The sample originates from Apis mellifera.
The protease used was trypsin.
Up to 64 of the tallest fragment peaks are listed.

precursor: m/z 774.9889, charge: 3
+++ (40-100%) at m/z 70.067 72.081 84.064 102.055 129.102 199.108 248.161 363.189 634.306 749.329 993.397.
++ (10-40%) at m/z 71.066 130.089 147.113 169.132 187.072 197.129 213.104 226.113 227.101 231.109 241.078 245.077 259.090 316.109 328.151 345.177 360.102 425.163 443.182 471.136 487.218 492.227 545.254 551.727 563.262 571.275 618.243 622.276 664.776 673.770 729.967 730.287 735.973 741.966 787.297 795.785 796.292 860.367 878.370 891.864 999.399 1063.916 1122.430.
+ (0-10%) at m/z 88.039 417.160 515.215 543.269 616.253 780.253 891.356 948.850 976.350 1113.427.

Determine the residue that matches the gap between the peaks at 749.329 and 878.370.
The match is glutamate (E): gap 129.041, residue mass 129.043.

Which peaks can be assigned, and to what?
147.113 y1 +K; 248.161 y2 +T; 363.189 y3 +D; 492.227 y4 +E; 563.262 y5 +A; 634.306 y6 +A; 749.329 y7 +D; 878.370 y8 +E; 993.397 y9 +D; 1122.430 y10 +E; 891.356 y16++; 948.850 y17++ +D; 999.399 y18++ +T; 1063.916 y19++ +E; 741.966 y20+++ +P; 197.129 b2 +VP; 129.102 y1-H2O; 130.089 y1-NH3; 345.177 y3-H2O; 545.254 y5-H2O; 860.367 y8-H2O; 976.350 y9-NH3; 169.132 a2; 187.072 internal GE; 199.108 internal PE-CO; 227.101 internal PE; 241.078 internal EE-H2O; 245.077 internal ED; 259.090 internal EE; 316.109 internal GEE; 328.151 internal PET; 360.102 internal DED; 417.160 internal AEDT; 443.182 internal PETD; 571.275 internal PETDK; 70.067 P immonium; 72.081 V immonium; 88.039 D immonium; 102.055 E immonium; 891.864 y16++ isotope

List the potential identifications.
VPETDKSGEEEEDEDAAEDTK - near certain